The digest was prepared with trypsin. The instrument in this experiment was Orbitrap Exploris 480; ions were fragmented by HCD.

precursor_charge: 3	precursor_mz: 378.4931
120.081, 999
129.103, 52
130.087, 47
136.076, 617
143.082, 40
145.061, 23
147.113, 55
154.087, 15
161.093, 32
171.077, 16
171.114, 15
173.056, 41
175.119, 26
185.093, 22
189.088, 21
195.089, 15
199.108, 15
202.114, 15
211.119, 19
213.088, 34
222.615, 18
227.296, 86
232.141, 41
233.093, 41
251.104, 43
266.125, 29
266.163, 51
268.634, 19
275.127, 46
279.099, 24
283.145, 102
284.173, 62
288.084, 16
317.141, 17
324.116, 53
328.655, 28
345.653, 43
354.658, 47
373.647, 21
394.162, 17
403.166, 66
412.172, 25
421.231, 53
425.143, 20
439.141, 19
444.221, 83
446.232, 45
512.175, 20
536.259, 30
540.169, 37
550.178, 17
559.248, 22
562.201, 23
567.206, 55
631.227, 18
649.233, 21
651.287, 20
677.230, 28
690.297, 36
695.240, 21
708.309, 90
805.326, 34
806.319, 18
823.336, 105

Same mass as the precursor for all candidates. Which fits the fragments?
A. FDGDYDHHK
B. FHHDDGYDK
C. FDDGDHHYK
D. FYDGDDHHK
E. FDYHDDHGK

D, peptide FYDGDDHHK. Matched b and y ions: 6 for A, 1 for B, 2 for C, 11 for D and 3 for E.

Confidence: very strong, 99%
Peak annotations:
147.113: y1
284.173: y2
421.231: y3
211.119: y3++
536.259: y4
268.634: y4++
651.287: y5
708.309: y6
354.658: y6++
823.336: y7
412.172: y7++
129.103: y1-H2O
130.087: y1-NH3
266.163: y2-H2O
317.141: y5-H2O++
690.297: y6-H2O
345.653: y6-H2O++
805.326: y7-H2O
403.166: y7-H2O++
695.240: b6-H2O
283.145: a2
145.061: internal DG-CO
173.056: internal DG
251.104: internal YD-CO
275.127: internal HH
279.099: internal YD
288.084: internal DGD
425.143: internal GDDH
120.081: imm F
136.076: imm Y